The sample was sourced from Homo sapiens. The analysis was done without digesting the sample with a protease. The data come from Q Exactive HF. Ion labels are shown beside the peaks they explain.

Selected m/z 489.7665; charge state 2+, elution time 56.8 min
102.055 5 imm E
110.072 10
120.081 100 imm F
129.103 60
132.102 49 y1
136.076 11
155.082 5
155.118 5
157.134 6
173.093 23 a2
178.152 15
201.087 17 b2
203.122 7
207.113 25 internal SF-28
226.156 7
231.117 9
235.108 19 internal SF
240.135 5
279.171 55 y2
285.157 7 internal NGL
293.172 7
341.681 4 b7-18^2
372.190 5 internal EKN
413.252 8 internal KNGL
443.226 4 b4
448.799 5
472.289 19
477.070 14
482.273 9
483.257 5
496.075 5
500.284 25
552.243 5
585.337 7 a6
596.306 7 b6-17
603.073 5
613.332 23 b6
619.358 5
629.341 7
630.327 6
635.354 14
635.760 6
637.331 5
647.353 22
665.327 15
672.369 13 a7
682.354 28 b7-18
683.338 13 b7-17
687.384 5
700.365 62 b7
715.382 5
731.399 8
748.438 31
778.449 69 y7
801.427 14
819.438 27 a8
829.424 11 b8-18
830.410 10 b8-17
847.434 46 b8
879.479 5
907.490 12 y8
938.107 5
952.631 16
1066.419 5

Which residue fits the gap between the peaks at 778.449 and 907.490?
The spacing comes out at 129.041. That corresponds to glutamate (E), residue mass 129.043.

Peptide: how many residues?
Number of residues: 9.

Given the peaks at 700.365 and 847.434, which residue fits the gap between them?
Gap: 147.069 | Match: phenylalanine (F) | Residue mass: 147.068

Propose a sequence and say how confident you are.
AEKNGLSFI [0.99]